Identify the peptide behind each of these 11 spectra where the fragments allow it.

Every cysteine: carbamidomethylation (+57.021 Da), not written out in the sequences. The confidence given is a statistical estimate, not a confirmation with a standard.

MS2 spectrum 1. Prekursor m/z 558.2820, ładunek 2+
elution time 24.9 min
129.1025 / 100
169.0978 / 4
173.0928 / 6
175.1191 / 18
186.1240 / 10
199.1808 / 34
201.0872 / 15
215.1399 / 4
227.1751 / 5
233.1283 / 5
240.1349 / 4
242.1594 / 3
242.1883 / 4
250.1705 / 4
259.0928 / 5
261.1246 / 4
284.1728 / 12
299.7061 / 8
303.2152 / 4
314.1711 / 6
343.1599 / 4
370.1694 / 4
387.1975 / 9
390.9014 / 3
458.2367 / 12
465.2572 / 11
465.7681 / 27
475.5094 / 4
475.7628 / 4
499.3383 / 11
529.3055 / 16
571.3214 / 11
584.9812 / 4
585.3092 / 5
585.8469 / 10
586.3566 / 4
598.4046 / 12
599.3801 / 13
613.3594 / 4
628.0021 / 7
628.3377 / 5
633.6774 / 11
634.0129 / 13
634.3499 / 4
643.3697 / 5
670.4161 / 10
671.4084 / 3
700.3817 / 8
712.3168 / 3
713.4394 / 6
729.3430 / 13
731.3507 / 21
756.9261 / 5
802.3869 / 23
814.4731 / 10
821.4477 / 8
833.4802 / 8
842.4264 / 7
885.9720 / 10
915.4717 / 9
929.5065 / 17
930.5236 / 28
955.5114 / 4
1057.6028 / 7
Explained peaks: 175.1191 y1 +R; 387.1975 y3 +PD; 458.2367 y4 +A; 571.3214 y5 +L; 731.3507 y6 +C; 802.3869 y7 +A; 915.4717 y8 +I; 201.0872 b2 +AQ[Deamidated]; 314.1711 b3 +I; 370.1694 y3-17; 173.0928 a2
Possible peptides:
* AQ[Deamidated]IACLAPDR (98%)
Calculated mass: 1114.5441 Da | Intensity explained: 20% | Precursor neutral mass: 1114.549 Da | Stretches of unproven order: A1-Q2, P8-D9

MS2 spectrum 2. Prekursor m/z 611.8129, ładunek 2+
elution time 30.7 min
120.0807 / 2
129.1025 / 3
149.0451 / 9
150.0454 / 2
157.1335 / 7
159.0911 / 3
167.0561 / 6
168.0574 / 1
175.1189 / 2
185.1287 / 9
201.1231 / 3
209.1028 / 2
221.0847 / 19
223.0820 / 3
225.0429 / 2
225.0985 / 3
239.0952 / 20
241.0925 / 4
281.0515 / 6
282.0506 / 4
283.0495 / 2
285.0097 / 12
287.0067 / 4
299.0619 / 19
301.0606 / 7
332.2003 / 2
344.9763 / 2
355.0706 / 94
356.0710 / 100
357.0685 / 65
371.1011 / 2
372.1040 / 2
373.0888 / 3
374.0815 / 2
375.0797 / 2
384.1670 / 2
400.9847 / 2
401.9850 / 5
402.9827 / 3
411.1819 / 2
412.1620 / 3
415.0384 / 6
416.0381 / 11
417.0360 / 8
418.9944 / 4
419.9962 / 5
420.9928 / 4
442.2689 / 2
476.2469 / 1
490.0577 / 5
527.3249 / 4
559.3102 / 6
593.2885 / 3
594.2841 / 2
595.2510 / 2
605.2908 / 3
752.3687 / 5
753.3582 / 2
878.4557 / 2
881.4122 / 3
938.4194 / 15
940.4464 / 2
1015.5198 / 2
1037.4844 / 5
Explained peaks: 175.1189 y1 +R; 476.2469 y4 +TAE; 605.2908 y5 +E; 752.3687 y6 +F; 881.4122 y7 +E; 938.4194 y8 +G; 1037.4844 y9 +V; 185.1287 b2 +AL; 157.1335 a2; 120.0807 F immonium
Possible peptides:
* ALVGEFETAER with an M+1 precursor (90%)
Calculated mass: 1220.6037 Da | Intensity explained: 9% | Precursor neutral mass: 1221.611 Da (M+1 peak) | Stretches of unproven order: A1-L2, T8-E10

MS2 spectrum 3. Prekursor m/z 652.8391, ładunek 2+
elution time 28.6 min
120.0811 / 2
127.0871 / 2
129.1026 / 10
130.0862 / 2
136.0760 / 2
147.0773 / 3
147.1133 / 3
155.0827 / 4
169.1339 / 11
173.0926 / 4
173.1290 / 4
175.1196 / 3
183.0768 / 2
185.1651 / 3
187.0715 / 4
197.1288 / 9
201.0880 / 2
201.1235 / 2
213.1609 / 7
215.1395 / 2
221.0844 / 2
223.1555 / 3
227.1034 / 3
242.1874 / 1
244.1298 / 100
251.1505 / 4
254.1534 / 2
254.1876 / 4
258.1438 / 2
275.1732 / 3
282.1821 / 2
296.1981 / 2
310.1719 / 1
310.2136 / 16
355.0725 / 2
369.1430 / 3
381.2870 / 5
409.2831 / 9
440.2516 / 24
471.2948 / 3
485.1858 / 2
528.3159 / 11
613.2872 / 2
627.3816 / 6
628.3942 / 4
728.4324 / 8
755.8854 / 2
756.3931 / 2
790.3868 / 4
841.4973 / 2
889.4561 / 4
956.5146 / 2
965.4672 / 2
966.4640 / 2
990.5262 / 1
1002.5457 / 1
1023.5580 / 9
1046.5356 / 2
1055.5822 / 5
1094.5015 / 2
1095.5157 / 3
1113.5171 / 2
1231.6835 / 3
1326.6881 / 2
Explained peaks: 175.1196 y1 +R; 790.3868 y6; 889.4561 y7 +V; 1002.5457 y8 +L; 173.0926 b2 +AT; 155.0827 b2-18
Possible peptides:
* ATELVCNEIVR with an M+1 precursor (75%)
Precursor neutral mass: 1303.664 Da (M+1 peak)

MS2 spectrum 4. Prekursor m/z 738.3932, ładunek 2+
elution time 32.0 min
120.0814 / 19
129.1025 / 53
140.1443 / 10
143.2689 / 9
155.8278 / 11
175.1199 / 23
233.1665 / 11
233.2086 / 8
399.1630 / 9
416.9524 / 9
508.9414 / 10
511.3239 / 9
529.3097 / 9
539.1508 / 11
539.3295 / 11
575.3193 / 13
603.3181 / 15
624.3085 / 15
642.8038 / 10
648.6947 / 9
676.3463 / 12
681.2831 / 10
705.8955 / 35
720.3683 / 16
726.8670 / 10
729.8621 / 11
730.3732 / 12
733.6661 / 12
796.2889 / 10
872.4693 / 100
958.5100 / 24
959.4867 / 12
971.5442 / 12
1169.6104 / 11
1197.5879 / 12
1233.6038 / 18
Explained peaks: 175.1199 y1 +R; 676.3463 y5; 872.4693 y7 +PV; 971.5442 y8 +V; 1233.6038 y10 +DM[Oxidation]; 603.3181 b5; 1169.6104 y10-64; 705.8955 precursor-64^2
Possible peptides:
* KLDM[Oxidation]VPVECVIR with an M+1 precursor (90%)
Calculated mass: 1473.7684 Da | Intensity explained: 38% | Precursor neutral mass: 1474.772 Da (M+1 peak) | Stretches of unproven order: K1-L2, D3-M4, P6-V7, E8-I11

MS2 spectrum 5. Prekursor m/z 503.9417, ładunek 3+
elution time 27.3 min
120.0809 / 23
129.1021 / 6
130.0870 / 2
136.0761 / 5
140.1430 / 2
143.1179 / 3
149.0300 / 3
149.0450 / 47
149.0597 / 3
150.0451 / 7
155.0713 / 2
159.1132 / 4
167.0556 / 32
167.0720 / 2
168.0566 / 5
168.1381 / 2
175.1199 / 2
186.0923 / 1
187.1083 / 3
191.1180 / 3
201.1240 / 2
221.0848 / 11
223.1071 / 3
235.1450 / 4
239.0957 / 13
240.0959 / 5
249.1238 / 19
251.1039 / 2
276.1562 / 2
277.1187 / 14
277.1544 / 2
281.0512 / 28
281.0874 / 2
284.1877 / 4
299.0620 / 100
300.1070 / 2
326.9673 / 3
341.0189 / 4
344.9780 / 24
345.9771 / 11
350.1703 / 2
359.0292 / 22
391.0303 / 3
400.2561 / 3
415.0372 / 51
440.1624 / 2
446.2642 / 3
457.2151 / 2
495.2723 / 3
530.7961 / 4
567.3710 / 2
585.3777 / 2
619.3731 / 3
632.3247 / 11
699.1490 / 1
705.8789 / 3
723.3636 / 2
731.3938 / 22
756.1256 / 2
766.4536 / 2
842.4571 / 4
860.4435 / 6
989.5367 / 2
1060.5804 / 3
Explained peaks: 400.2561 y4; 585.3777 y6 +GK; 842.4571 y8 +EQ; 989.5367 y9 +F; 495.2723 y9^2; 1060.5804 y10 +A; 530.7961 y10^2; 187.1083 b2 +VS; 350.1703 b3 +Y; 129.1021 y1-18; 130.0870 y1-17; 159.1132 a2; 120.0809 F immonium; 136.0761 Y immonium
Possible peptides:
* VSYVAFEQGKPVGK with an M+1 precursor (80%)
Precursor neutral mass: 1508.803 Da (M+1 peak)

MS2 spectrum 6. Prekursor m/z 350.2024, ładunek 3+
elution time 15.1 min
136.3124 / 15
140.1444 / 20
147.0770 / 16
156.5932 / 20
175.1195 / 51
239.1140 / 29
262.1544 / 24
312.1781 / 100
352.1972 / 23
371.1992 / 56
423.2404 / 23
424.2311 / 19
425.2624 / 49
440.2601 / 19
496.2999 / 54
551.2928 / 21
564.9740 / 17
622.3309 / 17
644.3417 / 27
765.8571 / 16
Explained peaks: 175.1195 y1 +R; 312.1781 y2 +H; 156.5932 y2^2; 425.2624 y3 +I; 496.2999 y4 +A; 239.1140 b2 +HT; 352.1972 b3 +L; 423.2404 b4 +A; 551.2928 b5 +Q; 622.3309 b6 +A
Possible peptides:
* HTLAQAIHR with an M+2 precursor (99%)
Calculated mass: 1045.5781 Da | Intensity explained: 63% | Precursor neutral mass: 1047.585 Da (M+2 peak) | Stretches of unproven order: H1-T2

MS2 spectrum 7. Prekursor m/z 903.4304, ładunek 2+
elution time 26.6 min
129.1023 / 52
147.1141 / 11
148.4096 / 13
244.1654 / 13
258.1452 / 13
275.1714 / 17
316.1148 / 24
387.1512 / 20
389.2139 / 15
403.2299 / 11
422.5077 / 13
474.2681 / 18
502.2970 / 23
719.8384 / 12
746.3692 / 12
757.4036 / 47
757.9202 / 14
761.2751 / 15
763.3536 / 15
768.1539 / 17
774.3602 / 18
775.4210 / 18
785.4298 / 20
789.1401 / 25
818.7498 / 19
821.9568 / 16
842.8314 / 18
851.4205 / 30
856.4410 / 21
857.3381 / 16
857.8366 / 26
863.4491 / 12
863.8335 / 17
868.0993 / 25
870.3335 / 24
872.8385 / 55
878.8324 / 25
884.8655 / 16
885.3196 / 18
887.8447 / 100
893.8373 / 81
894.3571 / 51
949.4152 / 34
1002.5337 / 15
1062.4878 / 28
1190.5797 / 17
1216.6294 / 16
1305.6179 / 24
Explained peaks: 147.1141 y1 +K; 275.1714 y2 +Q; 763.3536 y6; 949.4152 y8 +AD; 1062.4878 y9 +L; 1190.5797 y10 +K; 1305.6179 y11 +D; 316.1148 b3 +ADE; 387.1512 b4 +A; 856.4410 b8; 129.1023 y1-18; 258.1452 y2-17
Possible peptides:
* ADEALDKLADETEEQK with an M+1 precursor (99%)
Calculated mass: 1803.8374 Da | Intensity explained: 24% | Precursor neutral mass: 1804.846 Da (M+1 peak) | Stretches of unproven order: A1-E3, A9-D10, E11-E14

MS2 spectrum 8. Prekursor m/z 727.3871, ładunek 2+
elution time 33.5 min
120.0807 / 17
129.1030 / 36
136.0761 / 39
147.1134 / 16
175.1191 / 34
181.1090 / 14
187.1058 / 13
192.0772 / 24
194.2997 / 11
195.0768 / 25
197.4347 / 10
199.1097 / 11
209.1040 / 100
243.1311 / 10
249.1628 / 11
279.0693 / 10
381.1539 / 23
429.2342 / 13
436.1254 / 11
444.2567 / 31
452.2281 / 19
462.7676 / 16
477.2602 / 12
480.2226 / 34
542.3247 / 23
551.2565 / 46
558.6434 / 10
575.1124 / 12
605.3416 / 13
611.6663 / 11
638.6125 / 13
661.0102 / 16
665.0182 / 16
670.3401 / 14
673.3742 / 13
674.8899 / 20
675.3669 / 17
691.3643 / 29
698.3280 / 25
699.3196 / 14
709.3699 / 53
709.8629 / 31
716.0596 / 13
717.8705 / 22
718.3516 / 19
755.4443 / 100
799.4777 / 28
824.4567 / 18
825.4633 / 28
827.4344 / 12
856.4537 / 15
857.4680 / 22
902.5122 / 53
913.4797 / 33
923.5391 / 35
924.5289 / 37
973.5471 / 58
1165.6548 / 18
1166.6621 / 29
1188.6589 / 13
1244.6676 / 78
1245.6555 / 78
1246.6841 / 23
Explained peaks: 175.1191 y1 +R; 444.2567 y4 +PAT; 755.4443 y7 +PTL; 902.5122 y8 +F; 973.5471 y9 +A; 1244.6676 y12 +GDV; 691.3643 y13^2 +H; 209.1040 b2 +AH; 381.1539 b4 +GD; 480.2226 b5 +V; 551.2565 b6 +A; 698.3280 b7 +F; 181.1090 a2; 452.2281 a5; 717.8705 precursor-18^2; 199.1097 int PT; 120.0807 F immonium
Possible peptides:
* AHGDVAFPTLPATR with an M+1 precursor (99%)
Calculated mass: 1451.7521 Da | Intensity explained: 42% | Precursor neutral mass: 1452.760 Da (M+1 peak) | Stretches of unproven order: G3-D4, P8-L10, P11-T13

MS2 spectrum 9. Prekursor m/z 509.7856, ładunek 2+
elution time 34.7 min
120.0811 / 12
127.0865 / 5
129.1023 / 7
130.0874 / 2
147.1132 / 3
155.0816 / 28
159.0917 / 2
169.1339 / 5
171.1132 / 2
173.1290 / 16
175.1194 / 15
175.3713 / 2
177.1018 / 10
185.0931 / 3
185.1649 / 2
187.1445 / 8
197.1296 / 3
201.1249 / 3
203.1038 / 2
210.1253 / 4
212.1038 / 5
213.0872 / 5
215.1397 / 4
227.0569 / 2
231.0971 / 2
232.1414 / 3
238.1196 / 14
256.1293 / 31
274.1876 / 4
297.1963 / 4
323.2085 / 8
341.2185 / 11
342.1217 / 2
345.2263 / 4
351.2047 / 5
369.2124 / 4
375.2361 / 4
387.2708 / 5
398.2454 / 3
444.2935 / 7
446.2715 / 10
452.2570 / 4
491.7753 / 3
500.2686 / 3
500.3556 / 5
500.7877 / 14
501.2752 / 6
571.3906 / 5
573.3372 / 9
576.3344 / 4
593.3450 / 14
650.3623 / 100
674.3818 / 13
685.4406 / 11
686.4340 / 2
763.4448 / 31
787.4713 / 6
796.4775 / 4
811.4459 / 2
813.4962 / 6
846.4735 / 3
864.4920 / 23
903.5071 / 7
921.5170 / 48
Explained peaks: 175.1194 y1 +R; 232.1414 y2 +G; 345.2263 y3 +L; 444.2935 y4 +V; 573.3372 y5 +E; 674.3818 y6 +T; 787.4713 y7 +L; 231.0971 b2 +ET; 213.0872 b2-18; 203.1038 a2
Possible peptides:
* ETLTEVLGR with an M+1 precursor (90%)
Calculated mass: 1016.5502 Da | Intensity explained: 11% | Precursor neutral mass: 1017.557 Da (M+1 peak) | Stretches of unproven order: E1-T2

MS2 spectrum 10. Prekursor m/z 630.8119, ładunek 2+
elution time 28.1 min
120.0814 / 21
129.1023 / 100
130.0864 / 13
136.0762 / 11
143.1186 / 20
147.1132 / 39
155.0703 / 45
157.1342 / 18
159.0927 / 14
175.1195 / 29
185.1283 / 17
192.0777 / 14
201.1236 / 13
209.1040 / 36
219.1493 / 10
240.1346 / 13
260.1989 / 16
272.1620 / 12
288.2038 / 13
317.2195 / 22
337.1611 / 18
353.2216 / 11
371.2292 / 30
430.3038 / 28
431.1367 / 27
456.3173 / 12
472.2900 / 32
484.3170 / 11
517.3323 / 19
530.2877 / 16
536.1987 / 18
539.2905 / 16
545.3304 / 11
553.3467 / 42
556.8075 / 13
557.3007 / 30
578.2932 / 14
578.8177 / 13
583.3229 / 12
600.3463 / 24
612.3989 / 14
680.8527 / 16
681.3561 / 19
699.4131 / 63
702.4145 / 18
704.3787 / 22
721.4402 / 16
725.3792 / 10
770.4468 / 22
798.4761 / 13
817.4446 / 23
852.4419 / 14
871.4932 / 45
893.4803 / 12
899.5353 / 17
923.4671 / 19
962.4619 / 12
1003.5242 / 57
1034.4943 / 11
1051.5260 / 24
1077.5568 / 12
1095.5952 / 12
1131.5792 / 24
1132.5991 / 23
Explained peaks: 147.1132 y1 +K; 923.4671 y8; 1051.5260 y9 +Q; 209.1040 b2 +AH; 337.1611 b3 +Q; 129.1023 y1-18; 130.0864 y1-17; 1034.4943 y9-17; 120.0814 F immonium; 159.0927 W immonium
Possible peptides:
* AHQATFDGWVK with an M+1 precursor (80%)
Precursor neutral mass: 1259.609 Da (M+1 peak)

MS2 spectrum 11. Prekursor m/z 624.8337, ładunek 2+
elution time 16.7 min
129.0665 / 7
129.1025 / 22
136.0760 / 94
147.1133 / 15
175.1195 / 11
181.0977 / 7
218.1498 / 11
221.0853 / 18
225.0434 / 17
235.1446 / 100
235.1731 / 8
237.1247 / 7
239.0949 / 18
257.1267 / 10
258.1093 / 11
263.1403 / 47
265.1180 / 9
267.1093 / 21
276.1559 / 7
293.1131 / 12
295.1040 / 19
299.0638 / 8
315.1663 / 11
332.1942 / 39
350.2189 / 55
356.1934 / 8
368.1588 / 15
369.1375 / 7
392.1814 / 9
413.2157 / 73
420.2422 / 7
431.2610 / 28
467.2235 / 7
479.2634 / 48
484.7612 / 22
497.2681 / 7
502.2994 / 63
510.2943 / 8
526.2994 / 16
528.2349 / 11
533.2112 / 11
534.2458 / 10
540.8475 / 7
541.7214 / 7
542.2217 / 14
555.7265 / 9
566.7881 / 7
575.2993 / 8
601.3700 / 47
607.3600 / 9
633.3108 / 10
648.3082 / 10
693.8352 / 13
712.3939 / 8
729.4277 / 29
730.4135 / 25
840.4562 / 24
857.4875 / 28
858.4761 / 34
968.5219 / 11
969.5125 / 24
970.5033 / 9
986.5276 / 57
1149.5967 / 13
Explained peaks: 147.1133 y1 +K; 218.1498 y2 +A; 332.1942 y3 +N; 431.2610 y4 +V; 502.2994 y5 +A; 601.3700 y6 +V; 729.4277 y7 +Q; 857.4875 y8 +Q; 986.5276 y9 +Q[Deamidated]; 1149.5967 y10 +Y; 575.2993 y10^2; 263.1403 b2 +VY; 392.1814 b3 +Q[Deamidated]; 648.3082 b5 +QQ; 129.1025 y1-18; 315.1663 y3-17; 712.3939 y7-17; 840.4562 y8-17; 969.5125 y9-17; 566.7881 y10-17^2; 235.1446 a2; 257.1267 int QQ; 258.1093 int Q[Deamidated]Q; 265.1180 int YQ[Deamidated]-28; 293.1131 int YQ[Deamidated]; 356.1934 int QQV; 136.0760 Y immonium
Possible peptides:
* VYQ[Deamidated]QQVAVNAK (98%)
Calculated mass: 1247.6510 Da | Intensity explained: 56% | Precursor neutral mass: 1247.653 Da | Stretches of unproven order: none

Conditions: Proteins were subjected to digestion with trypsin. The peptide ions were fragmented by HCD; the mass spectrometer was LTQ Orbitrap Elite.